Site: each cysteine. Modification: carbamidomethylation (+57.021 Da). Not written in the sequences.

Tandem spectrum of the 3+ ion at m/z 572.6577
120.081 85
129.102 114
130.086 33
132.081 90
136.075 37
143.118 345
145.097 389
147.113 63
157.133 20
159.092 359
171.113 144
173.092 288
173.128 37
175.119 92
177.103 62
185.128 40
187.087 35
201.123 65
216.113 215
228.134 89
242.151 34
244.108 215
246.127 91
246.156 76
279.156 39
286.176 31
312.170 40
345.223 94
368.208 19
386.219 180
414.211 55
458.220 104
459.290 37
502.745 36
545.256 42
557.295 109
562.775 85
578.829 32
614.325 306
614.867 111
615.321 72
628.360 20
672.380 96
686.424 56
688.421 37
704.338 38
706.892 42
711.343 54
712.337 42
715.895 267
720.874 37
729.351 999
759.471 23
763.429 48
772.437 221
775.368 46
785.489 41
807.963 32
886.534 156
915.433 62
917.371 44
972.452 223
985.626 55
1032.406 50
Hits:
#1 TALSN[+0.9840]DKVTVQVQALK | 98%
Mods: deamidation on N5 | Calculated mass: 1714.9465 Da | Error: +2.8 ppm | Order taken from the database: D6-V8, Q11-V12, Q13-L15
Fragment matches:
- 147.113: y1 +K
- 459.290: y4 +QAL
- 686.424: y6 +QV
- 785.489: y7 +V
- 886.534: y8 +T
- 614.867: y11^2+ +DKV
- 672.380: y12^2+ +N[+0.9840]
- 715.895: y13^2+ +S
- 772.437: y14^2+ +L
- 807.963: y15^2+ +A
- 173.092: b2 +TA
- 286.176: b3 +L
- 129.102: y1-H2O
- 130.086: y1-NH3
- 706.892: y13-H2O^2+
- 763.429: y14-H2O^2+
- 145.097: a2

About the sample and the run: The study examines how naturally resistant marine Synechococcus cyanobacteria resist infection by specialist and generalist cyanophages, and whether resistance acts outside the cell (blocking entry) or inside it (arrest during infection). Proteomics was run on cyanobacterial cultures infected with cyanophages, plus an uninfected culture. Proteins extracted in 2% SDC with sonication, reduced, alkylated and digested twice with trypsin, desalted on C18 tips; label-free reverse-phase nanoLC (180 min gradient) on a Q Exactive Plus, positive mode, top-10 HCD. Digestion of the proteins employed trypsin. Precursor fragmentation: HCD.